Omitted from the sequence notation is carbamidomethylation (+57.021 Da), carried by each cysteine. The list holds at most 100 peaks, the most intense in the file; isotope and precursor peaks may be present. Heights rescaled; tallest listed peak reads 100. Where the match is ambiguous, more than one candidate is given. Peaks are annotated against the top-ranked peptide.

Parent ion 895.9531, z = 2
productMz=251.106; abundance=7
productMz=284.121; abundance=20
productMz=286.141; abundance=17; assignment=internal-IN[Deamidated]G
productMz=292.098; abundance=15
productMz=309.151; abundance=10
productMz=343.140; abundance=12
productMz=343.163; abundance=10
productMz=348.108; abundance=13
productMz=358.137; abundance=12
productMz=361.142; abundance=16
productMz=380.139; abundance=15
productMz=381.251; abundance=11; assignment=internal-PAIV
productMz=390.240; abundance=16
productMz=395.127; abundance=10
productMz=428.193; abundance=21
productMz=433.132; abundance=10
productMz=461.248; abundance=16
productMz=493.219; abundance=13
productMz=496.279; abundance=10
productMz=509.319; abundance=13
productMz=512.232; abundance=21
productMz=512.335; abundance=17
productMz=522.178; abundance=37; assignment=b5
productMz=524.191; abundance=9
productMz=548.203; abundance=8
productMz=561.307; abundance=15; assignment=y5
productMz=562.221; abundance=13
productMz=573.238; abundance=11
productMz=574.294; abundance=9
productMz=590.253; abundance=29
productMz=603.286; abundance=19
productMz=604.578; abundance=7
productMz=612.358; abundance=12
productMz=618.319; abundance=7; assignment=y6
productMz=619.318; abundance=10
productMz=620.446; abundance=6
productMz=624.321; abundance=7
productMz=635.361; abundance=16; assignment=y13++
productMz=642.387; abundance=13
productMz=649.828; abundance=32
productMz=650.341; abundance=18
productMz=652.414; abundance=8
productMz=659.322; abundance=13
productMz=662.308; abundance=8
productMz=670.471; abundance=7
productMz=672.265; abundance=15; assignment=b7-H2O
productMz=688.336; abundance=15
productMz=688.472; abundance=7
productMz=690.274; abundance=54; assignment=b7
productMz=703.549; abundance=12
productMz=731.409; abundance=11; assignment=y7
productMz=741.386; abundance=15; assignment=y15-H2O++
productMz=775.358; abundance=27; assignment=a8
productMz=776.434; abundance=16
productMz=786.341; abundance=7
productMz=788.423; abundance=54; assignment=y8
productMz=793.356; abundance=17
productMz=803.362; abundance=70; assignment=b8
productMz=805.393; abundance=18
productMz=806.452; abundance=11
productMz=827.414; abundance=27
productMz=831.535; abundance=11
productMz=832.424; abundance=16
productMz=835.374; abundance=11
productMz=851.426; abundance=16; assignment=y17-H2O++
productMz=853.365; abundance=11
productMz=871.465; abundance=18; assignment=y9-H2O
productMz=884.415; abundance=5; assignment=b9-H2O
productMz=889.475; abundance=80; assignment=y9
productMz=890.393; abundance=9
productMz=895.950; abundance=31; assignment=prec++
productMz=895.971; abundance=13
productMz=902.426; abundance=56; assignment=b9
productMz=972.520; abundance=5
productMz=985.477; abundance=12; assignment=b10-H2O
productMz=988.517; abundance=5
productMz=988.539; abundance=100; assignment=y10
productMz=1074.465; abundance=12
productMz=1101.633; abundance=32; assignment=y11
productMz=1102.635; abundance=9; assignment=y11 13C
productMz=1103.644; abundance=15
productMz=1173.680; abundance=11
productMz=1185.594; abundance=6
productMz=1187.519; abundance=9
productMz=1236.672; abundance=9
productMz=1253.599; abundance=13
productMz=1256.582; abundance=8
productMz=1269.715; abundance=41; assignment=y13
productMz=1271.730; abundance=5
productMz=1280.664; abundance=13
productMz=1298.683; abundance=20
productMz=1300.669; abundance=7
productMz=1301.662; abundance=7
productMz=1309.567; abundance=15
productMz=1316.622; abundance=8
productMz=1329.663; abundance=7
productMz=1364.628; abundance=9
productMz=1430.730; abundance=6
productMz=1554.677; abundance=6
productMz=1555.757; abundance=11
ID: AGYDDPAIVTGLGTIN[Deamidated]GR
Certainty: 80%

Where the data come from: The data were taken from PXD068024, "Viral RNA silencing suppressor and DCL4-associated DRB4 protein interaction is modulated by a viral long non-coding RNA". The sample was taken from Nicotiana benthamiana. Agroinfiltrated leaves; biotin 200 µM for 6 h; RIPA lysis, desalting, streptavidin bead enrichment, on-bead trypsin digestion; nanoElute 2 with timsTOF Pro 2, DDA. Anti-Flag immunoprecipitation runs on Q Exactive Plus. Conditions of this sample: material: leaf; treatment: TurboID-EYFP-p14 (bait); extract: streptavidin enrichment of biotinylated proteins; dose: 200 µM biotin; time: 40 h post-infiltration plus 6 h biotin; method: timsTOF Pro 2, DDA. Protease: trypsin.